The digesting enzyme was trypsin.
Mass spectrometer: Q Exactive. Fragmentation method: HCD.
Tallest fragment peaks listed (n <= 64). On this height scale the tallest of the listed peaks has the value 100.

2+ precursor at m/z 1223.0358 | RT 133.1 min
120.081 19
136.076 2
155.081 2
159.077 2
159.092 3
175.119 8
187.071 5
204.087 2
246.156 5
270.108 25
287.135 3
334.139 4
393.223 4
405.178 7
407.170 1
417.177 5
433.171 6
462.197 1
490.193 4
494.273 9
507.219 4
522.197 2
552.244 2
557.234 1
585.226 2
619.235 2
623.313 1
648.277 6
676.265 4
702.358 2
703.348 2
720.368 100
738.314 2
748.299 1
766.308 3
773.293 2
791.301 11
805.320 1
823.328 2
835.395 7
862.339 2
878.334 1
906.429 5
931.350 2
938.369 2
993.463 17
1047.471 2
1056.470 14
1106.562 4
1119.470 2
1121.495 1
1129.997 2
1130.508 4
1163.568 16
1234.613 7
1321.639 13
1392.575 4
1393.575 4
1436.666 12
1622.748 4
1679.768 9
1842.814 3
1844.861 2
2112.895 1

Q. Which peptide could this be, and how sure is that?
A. GEFPGDYGWDSAGLSADPETFAR
Certainty: 0.99

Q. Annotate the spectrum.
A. y6 = 720.368, int PGD = 270.108, immonium F = 120.081, y9 = 993.463, y11 = 1163.568, y20++ = 1056.470, y13 = 1321.639, y14 = 1436.666, y16 = 1679.768, y4 = 494.273, y1 = 175.119, y12 = 1234.613, y7 = 835.395, int PGDY = 433.171, b2 = 187.071, int FPGD = 417.177, y8 = 906.429, y2 = 246.156, int PGDYG = 490.193, y21++ isotope = 1130.508, y3 = 393.223, y15 = 1622.748, b3 = 334.139, y17 = 1842.814, immonium W = 159.092, b7 = 766.308, int PG = 155.081, y6-NH3 = 703.348, y21++ = 1129.997, y20-H2O++ = 1047.471, b6-H2O = 585.226, b8 = 823.328, int DYGW = 522.197, immonium Y = 136.076, y6-H2O = 702.358, a2 = 159.077, a7 = 738.314, y21-NH3++ = 1121.495, y5 = 623.313, int YGW = 407.170, b7-H2O = 748.299, b8-H2O = 805.320